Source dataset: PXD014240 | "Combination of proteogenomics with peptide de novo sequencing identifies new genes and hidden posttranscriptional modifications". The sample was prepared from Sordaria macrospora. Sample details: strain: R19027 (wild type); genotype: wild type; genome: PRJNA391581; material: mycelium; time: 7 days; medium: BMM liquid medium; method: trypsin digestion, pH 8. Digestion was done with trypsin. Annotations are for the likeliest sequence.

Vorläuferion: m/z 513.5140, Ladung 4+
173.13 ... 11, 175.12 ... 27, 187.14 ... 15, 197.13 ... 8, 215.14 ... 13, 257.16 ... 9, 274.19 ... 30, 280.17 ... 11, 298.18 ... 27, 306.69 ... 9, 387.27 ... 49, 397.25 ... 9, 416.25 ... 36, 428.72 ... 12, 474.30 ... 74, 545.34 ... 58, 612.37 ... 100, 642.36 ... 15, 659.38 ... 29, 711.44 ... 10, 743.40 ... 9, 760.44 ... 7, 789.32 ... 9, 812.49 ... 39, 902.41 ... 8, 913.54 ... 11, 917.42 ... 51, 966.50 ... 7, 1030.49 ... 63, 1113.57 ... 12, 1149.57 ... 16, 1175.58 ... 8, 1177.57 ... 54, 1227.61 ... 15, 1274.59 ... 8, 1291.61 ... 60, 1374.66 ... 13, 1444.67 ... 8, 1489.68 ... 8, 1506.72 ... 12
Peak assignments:
y1 +R	175.12
y2 +V	274.19
y3 +I	387.27
y4 +S	474.30
y5 +A	545.34
y6 +N	659.38
y7 +T	760.44
b8	917.42
b9 +L	1030.49
b10 +F	1177.57
b11 +N	1291.61
y2-NH3	257.16
y6-NH3	642.36
y7-NH3	743.40
b9-CH4SO	966.50
b10-CH4SO	1113.57
b11-CH4SO	1227.61
b11-NH3	1274.59
b12-H2O	1374.66
b13-NH3	1489.68
a10	1149.57
Peptide: KPGM(ox)TRDDLFNTNASIVR - near certain, 99%
Modified residues: oxidation on M4
Theoretical neutral mass: 2050.0266 Da
Precursor error: +0.2 ppm
Share of listed intensity explained: 63%
Cleavages seen: 10 of 17
Protein: Malate dehydrogenase (SMACR_08400, A0A8S8ZBS2)
Protein positions: 100-117
Residues whose order the peaks leave open: K1-D8
Another precursor seems to contribute: ITTVPVPTAK/2 at m/z 513.81, with b2 215.14, y4 416.25, y6 612.37, y7 711.44, y8 812.49, y9 913.54